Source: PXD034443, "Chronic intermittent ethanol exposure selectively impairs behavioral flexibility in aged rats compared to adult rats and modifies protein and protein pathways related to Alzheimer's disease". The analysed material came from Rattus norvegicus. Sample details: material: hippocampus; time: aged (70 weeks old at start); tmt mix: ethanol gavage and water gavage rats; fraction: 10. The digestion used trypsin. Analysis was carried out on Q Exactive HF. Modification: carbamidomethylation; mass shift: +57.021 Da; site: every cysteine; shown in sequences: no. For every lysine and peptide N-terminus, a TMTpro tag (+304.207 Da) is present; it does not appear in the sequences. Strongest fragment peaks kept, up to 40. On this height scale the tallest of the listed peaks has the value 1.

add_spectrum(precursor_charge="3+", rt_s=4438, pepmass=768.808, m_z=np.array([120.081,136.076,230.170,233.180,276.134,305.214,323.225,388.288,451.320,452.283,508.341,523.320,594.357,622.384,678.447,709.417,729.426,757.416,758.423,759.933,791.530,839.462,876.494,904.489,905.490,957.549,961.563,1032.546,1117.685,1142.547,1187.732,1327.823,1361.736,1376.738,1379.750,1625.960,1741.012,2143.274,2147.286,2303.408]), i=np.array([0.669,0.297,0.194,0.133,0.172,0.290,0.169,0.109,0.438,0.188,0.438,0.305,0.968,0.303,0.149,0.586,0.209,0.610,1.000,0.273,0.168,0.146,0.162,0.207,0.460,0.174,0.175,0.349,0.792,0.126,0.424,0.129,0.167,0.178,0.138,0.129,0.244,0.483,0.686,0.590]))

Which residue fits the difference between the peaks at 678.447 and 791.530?
Spacing 113.083 -> leucine or isoleucine (L/I), residue mass 113.084.

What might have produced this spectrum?
PPAKDPLADLNIK
Probability correct: 99%

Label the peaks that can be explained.
305.214 (tag ion) | 451.320 (y1) | 678.447 (y3) | 791.530 (y4) | 1117.685 (b5) | 1187.732 (y8) | 1327.823 (b7) | 1741.012 (b11)

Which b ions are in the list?
b5, b7 and b11.